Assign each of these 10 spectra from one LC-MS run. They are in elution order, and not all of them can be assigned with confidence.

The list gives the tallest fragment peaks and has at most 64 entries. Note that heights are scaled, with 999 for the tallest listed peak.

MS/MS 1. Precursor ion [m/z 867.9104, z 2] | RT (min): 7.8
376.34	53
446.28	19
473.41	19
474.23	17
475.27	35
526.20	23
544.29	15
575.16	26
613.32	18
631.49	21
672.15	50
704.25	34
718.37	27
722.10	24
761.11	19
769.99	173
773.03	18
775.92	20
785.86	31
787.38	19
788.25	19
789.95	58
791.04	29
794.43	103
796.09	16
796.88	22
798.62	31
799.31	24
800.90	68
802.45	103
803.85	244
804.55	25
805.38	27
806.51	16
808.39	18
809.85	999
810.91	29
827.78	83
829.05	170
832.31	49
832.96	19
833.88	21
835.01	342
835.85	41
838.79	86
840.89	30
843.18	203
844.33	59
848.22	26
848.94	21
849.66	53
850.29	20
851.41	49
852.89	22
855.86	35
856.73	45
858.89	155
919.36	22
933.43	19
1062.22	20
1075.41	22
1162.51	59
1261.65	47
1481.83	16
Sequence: (+229.16)-SEEEQSSSS(+79.97)VK(+229.16)
Confidence: 45%
Other possibilities: (+229.16)-SEEEQSSS(+79.97)SVK(+229.16) (35%); (+229.16)-SEEEQSS(+79.97)SSVK(+229.16) (10%)
Protein's organism: Homo sapiens
Annotated peaks for the leading candidate: 376.34 is y_1, 475.27 is y_2, 544.29 is y_3-H3PO4, 575.16 is b_3, 631.49 is y_4-H3PO4, 704.25 is b_4, 718.37 is y_5-H3PO4, 799.31 is y_5-NH3, 805.38 is y_6-H3PO4, 806.51 is y_6-H3PO4 isotope, 832.31 is b_5, 858.89 is p-H2O++, 919.36 is b_6, 933.43 is y_7-H3PO4, 1075.41 is b_8-H2O, 1162.51 is b_9-H3PO4, 1261.65 is b_10-H3PO4

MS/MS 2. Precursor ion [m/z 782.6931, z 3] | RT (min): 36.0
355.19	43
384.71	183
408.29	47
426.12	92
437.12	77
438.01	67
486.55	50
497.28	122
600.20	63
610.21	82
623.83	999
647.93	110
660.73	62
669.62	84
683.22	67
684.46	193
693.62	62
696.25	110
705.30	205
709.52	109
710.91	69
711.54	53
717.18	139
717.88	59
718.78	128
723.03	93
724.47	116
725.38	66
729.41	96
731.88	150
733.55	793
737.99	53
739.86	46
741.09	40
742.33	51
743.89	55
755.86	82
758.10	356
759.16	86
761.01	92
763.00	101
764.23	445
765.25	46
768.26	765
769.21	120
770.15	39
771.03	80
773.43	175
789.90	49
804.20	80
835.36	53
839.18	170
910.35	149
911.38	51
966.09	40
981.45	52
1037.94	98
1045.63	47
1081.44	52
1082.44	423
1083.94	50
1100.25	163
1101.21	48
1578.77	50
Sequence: (+229.16)-GPS(+79.97)PSS(+79.97)PTPPAAAAPAEQAPR
Confidence: 45%
Other possibilities: (+229.16)-GPS(+79.97)PS(+79.97)SPTPPAAAAPAEQAPR (15%); (+229.16)-GPS(+79.97)PSSPT(+79.97)PPAAAAPAEQAPR (10%); (+229.16)-GPSPS(+79.97)S(+79.97)PTPPAAAAPAEQAPR (10%); other (20%)
Annotated peaks for the leading candidate: 384.71 is y_7++, 600.20 is y_5, 623.83 is y_13++, 647.93 is b_10++ or b_4, 669.62 is b_12-H3PO4++, 683.22 is b_11++, 705.30 is b_13-H3PO4++, 717.18 is b_5-H2O, 718.78 is b_12++, 723.03 is y_15++, 768.26 is y_7, 769.21 is y_7 isotope, 804.20 is b_6-H3PO4, 839.18 is y_8, 910.35 is y_9, 911.38 is y_9 isotope, 1037.94 is b_19++, 1082.44 is b_8-H2O, 1100.25 is b_8, 1101.21 is b_8 isotope, 1578.77 is b_14

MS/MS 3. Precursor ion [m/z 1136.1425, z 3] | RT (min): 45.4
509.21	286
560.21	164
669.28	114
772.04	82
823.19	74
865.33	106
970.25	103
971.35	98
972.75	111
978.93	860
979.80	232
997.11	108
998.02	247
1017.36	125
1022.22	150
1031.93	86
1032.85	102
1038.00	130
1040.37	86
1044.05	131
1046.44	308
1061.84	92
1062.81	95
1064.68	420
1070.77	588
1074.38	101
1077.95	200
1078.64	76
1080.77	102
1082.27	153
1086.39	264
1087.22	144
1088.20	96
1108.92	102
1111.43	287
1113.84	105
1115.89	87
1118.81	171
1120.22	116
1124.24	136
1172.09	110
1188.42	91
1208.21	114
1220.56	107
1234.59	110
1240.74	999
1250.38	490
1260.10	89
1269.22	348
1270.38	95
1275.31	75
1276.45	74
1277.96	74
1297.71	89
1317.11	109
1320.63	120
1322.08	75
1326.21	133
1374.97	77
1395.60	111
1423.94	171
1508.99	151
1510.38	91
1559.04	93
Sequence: (+42.01)-S(+79.97)DYS(+79.97)TGGPPPGPPPPAGGGGGAGGAGGGPPPGPPGAGDR
Confidence: 35%
Other possibilities: (+42.01)-SDYS(+79.97)T(+79.97)GGPPPGPPPPAGGGGGAGGAGGGPPPGPPGAGDR (20%); (+42.01)-S(+79.97)DYST(+79.97)GGPPPGPPPPAGGGGGAGGAGGGPPPGPPGAGDR (15%); (+42.01)-SDY(+79.97)S(+79.97)TGGPPPGPPPPAGGGGGAGGAGGGPPPGPPGAGDR (10%); other (20%)
Annotated peaks for the leading candidate: 509.21 is y_11++, 669.28 is y_7, 823.19 is y_9, 865.33 is y_23++, 997.11 is b_23-H3PO4++, 998.02 is y_26++, 1017.36 is b_22++ or y_11, 1074.38 is b_24++ or y_12, 1172.09 is y_30++, 1188.42 is y_14, 1220.56 is y_31++, 1269.22 is y_32++, 1297.71 is y_33++, 1320.63 is b_32-H3PO4++, 1326.21 is y_34++, 1510.38 is b_37-H3PO4++, 1559.04 is b_37++ or y_20

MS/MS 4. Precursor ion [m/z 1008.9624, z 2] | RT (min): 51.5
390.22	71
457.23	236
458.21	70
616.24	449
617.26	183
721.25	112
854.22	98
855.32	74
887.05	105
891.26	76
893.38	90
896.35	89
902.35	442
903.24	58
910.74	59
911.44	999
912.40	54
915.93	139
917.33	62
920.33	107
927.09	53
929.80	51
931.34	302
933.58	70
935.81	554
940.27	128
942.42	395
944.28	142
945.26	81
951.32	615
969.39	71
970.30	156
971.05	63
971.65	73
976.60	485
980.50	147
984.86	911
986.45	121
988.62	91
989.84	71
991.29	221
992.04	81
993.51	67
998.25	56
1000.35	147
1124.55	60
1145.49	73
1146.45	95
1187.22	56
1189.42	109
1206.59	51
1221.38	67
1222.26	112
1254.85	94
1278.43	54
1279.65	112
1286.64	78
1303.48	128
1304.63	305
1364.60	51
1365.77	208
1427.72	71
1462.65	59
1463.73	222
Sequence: (+229.16)-ASS(+79.97)PS(+79.97)PLTIGTPESQR
Confidence: 45%
Other possibilities: (+229.16)-ASS(+79.97)PSPLTIGT(+79.97)PESQR (35%); (+229.16)-AS(+79.97)SPS(+79.97)PLTIGTPESQR (5%); (+229.16)-AS(+79.97)SPSPLTIGT(+79.97)PESQR (5%)
Protein's organism: Homo sapiens
Annotated peaks for the leading candidate: 390.22 is y_3, 457.23 is b_3-H3PO4, 458.21 is b_3-H3PO4 isotope, 616.24 is y_5, 617.26 is y_5 isotope, 721.25 is b_5-H3PO4, 931.34 is b_7-H3PO4, 988.62 is y_9, 1145.49 is b_9-H3PO4, 1303.48 is b_11-H3PO4, 1364.60 is y_13-H3PO4, 1365.77 is y_12, 1462.65 is y_13

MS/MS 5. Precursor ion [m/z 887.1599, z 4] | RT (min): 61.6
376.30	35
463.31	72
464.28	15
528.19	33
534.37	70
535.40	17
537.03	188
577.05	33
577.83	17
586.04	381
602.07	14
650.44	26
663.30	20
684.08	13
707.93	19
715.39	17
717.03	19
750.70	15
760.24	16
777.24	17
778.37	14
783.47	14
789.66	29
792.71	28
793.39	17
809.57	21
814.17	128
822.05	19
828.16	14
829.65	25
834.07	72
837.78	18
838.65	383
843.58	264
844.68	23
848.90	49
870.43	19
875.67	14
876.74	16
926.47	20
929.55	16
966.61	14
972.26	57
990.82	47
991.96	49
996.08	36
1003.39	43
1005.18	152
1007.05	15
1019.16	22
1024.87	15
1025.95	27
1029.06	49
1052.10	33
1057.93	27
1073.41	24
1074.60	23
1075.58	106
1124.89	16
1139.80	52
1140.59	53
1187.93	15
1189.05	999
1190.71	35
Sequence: (+229.16)-HVIADQEVMETNRVES(+79.97)VEPS(+79.97)ENEASK(+229.16)
Confidence: 85%
Other possibilities: other (15%)
Chemical formula: C136[13C]8H237N37[15N]2O58P2S
Matched intensity: 49%
Cleavages seen: 7 of 25
Protein's organism: Homo sapiens
Annotated peaks: 376.30 is y_1, 463.31 is y_2, 464.28 is y_2 isotope, 534.37 is y_3, 535.40 is y_3 isotope, 537.03 is y_8-H3PO4++, 586.04 is y_8++, 650.44 is b_4, 663.30 is y_4, 1005.18 is b_23+++, 1073.41 is y_7, 1139.80 is b_18-H3PO4++, 1189.05 is b_18++

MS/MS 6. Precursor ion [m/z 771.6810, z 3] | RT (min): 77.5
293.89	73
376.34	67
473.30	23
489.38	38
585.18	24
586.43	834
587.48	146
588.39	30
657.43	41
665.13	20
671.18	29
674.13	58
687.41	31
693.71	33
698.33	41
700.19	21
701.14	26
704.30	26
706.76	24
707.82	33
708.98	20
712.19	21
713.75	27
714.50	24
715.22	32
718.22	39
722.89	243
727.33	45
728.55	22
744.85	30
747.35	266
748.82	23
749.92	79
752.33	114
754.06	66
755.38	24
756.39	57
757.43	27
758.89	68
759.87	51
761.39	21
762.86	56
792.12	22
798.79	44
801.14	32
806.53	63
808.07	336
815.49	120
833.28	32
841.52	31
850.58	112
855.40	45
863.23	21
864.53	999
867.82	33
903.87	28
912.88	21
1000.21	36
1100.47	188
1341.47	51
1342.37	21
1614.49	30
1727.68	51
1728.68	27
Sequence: (+229.16)-SS(+79.97)FSS(+79.97)DPDESEGIPLK(+229.16)
Confidence: 50%
Other possibilities: (+229.16)-S(+79.97)SFSS(+79.97)DPDESEGIPLK(+229.16) (20%); (+229.16)-SSFS(+79.97)S(+79.97)DPDESEGIPLK(+229.16) (20%)
Protein's organism: Homo sapiens
Annotated peaks for the leading candidate: 293.89 is y_3++, 376.34 is y_1, 489.38 is y_2, 586.43 is y_3, 587.48 is y_3 isotope, 657.43 is y_10++, 671.18 is b_9++, 718.22 is b_4, 758.89 is b_12-H3PO4++, 808.07 is b_12++, 815.49 is b_13-H3PO4++, 855.40 is b_13-H2O++, 864.53 is b_13++, 903.87 is b_14-H2O++, 912.88 is b_14++, 1000.21 is b_6, 1341.47 is b_9, 1342.37 is b_9 isotope, 1614.49 is b_12, 1727.68 is b_13, 1728.68 is b_13 isotope

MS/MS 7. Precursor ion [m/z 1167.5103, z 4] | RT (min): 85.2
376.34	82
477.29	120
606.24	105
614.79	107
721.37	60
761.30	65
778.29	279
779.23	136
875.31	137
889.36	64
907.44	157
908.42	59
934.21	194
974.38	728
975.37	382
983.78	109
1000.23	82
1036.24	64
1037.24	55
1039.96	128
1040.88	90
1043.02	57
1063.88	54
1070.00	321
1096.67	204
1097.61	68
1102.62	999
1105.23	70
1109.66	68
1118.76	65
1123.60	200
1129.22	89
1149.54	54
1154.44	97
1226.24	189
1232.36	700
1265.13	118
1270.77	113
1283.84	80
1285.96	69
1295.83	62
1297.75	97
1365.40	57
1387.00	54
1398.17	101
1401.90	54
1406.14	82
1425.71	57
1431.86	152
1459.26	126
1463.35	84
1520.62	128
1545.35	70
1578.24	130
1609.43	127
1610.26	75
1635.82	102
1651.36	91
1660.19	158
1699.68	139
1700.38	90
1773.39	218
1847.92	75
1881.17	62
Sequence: (+229.16)-VESSENVPS(+79.97)PTHPPVVINAADDDEDDDDQFSEEGDETK(+229.16)
Confidence: 85%
Other possibilities: (+229.16)-VESSENVPSPT(+79.97)HPPVVINAADDDEDDDDQFSEEGDETK(+229.16) (10%)
Chemical formula: C186[13C]8H295N46[15N]2O83P
Matched intensity: 40%
Cleavages seen: 15 of 37
Protein's organism: Homo sapiens
Annotated peaks for the leading candidate: 376.34 is y_1, 477.29 is y_2, 606.24 is y_3, 721.37 is y_4, 778.29 is y_5, 779.23 is y_5 isotope, 875.31 is b_6, 889.36 is y_6-H2O, 907.44 is y_6, 908.42 is y_6 isotope, 934.21 is b_15++, 974.38 is b_7, 975.37 is b_7 isotope, 983.78 is b_16++, 1036.24 is y_7, 1039.96 is b_17++, 1109.66 is y_17++, 1123.60 is y_8 or b_19-H2O++, 1265.13 is y_32+++, 1270.77 is y_9, 1285.96 is y_21-H2O++, 1520.62 is b_26++, 1699.68 is b_29++, 1881.17 is b_32++

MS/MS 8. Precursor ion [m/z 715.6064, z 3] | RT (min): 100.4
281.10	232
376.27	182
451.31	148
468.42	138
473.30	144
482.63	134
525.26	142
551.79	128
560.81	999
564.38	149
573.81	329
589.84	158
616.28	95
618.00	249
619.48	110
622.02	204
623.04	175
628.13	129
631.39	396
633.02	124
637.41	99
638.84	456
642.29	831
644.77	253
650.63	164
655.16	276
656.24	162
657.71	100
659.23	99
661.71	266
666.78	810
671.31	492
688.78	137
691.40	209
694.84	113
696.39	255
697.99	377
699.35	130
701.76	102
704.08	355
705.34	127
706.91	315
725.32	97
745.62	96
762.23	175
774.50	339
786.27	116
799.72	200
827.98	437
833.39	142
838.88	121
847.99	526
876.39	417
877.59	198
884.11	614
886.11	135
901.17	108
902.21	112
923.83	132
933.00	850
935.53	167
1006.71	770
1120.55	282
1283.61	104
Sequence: (+229.16)-EESEES(+79.97)DEDMGFGLFD
Confidence: 90%
Chemical formula: C84[13C]4H127N17[15N]O40PS
Matched intensity: 35%
Cleavages seen: 10 of 15
Annotated peaks: 281.10 is y_2, 573.81 is b_8-H3PO4++, 631.39 is b_9-H3PO4++, 655.16 is y_6, 671.31 is b_9-H2O++, 704.08 is b_4, 725.32 is b_11-H3PO4++, 745.62 is b_10++, 774.50 is b_11++, 786.27 is y_7, 833.39 is b_5, 838.88 is b_12-H2O++, 847.99 is b_12++, 876.39 is b_13++, 901.17 is y_8, 902.21 is b_6-H3PO4, 923.83 is b_14-H2O++, 933.00 is b_14++, 1006.71 is b_15++

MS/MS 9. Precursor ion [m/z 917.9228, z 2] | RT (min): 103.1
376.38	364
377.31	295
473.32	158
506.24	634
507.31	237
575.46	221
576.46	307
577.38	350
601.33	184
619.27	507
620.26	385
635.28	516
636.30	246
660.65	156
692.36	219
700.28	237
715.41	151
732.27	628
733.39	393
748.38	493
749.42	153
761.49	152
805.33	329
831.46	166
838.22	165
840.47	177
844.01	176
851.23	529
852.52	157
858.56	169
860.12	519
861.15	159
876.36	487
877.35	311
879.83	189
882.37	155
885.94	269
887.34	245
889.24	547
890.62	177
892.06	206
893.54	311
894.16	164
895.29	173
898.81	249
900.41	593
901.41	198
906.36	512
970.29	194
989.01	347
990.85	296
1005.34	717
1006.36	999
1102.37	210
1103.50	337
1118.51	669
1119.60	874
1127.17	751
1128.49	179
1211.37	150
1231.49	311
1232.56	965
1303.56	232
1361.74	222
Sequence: (+229.16)-M(+15.99)STS(+79.97)LGSNLSELDR
Confidence: 30%
Other possibilities: (+229.16)-M(+15.99)S(+79.97)TSLGSNLSELDR (15%); (+229.16)-M(+15.99)ST(+79.97)SLGSNLSELDR (10%); other (45%)
Annotated peaks for the leading candidate: 601.33 is y_5-H2O, 619.27 is y_5, 715.41 is y_6-NH3, 732.27 is b_4 or y_6, 1005.34 is b_8-H3PO4, 1103.50 is y_10, 1118.51 is b_9-H3PO4, 1303.56 is b_10

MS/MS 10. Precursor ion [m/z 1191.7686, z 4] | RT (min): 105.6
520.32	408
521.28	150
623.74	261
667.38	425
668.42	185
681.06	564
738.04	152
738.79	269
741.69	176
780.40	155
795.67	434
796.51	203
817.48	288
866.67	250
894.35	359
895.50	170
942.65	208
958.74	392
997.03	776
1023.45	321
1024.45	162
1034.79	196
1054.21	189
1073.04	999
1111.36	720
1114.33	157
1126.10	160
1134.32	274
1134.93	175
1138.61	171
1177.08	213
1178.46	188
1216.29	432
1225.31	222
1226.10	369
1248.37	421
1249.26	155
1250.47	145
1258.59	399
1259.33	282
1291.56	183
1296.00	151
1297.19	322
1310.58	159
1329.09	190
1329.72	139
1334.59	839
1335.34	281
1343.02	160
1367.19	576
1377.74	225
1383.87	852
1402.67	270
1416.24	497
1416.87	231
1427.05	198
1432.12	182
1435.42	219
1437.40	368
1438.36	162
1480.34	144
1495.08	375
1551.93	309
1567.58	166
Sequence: (+229.16)-EEERK(+229.16)DDNDEEEEDIDFFEDIDS(+79.97)DEDEGGLFGSK(+229.16)
Confidence: 90%
Chemical formula: C189[13C]12H299N43[15N]3O85P
Matched intensity: 27%
Cleavages seen: 12 of 33
Protein's organism: Homo sapiens
Annotated peaks: 520.32 is y_3, 521.28 is y_3 isotope, 667.38 is y_4, 668.42 is y_4 isotope, 681.06 is b_7++, 738.04 is b_8++, 780.40 is y_5, 795.67 is b_9++, 894.35 is y_7, 895.50 is y_7 isotope, 1023.45 is y_8, 1024.45 is y_8 isotope, 1111.36 is b_14++, 1138.61 is y_9, 1216.29 is y_19++, 1225.31 is b_16++, 1329.09 is b_29+++

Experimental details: The sample was sourced from Homo sapiens. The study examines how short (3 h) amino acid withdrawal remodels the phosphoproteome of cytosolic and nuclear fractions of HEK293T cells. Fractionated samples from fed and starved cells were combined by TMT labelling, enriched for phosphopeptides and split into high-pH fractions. Sample details: strain: HEK293T; material: cells; extract: phosphopeptide enrichment (Fe-NTA); fraction: 3. The proteins underwent trypsin digestion. The instrument in this experiment was Orbitrap Fusion Lumos; ions were fragmented by CID. Low-resolution MS/MS; allow 0.5 m/z on fragment masses.